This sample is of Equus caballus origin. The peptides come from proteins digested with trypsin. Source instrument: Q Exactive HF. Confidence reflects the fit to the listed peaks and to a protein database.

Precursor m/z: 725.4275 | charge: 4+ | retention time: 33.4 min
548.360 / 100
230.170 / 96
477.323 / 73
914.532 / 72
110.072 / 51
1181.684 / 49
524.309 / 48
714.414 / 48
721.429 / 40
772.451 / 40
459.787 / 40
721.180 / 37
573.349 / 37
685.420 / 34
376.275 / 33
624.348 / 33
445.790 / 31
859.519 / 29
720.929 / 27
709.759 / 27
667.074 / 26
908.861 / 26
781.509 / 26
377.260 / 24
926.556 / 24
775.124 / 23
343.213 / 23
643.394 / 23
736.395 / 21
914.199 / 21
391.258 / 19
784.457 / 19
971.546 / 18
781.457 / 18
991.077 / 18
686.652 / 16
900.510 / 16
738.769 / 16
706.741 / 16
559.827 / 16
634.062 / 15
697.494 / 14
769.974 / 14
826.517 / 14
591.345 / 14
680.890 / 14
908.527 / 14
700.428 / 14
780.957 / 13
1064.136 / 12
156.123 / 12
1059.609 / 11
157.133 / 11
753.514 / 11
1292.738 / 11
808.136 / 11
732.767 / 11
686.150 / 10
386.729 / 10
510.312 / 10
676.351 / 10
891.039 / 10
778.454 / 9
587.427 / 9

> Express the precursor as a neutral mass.
Result 2897.681 Da; calc: (m/z − 1.00728) × 4.

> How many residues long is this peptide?
A total of 18 residues.

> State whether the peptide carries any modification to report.
Yes. Present: a TMT 6/10/11-plex tag on the N-terminus, a TMT 6/10/11-plex tag on K1, a TMT 6/10/11-plex tag on K9 and a TMT 6/10/11-plex tag on K18.

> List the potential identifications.
(tmt)-K(tmt)GHHEAELK(tmt)PLAQSHATK(tmt)
Match probability: 99%

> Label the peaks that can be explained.
376.275 -> y1, 477.323 -> y2, 548.360 -> y3, 685.420 -> y4, 343.213 -> y4^2+, 772.451 -> y5, 386.729 -> y5^2+, 900.510 -> y6, 971.546 -> y7, 1181.684 -> y9, 591.345 -> y9^2+, 769.974 -> y10^2+, 826.517 -> y11^2+, 891.039 -> y12^2+, 926.556 -> y13^2+, 991.077 -> y14^2+, 1059.609 -> y15^2+, 706.741 -> y15^3+, 587.427 -> b1, 781.509 -> b3, 391.258 -> b3^2+, 459.787 -> b4^2+, 524.309 -> b5^2+, 559.827 -> b6^2+, 624.348 -> b7^2+, 680.890 -> b8^2+, 859.519 -> b9^2+, 573.349 -> b9^3+, 643.394 -> b11^3+, 667.074 -> b12^3+, 1064.136 -> b13^2+, 709.759 -> b13^3+, 738.769 -> b14^3+, 784.457 -> b15^3+, 808.136 -> b16^3+, 753.514 -> a3, 720.929 -> prec-18^4+, 721.180 -> prec-17^4+, 110.072 -> imm. H, 230.170 -> tag ion, 721.429 -> prec-17^4+ isotope

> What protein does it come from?
Myoglobin (MB, P68082), residues 80 to 97.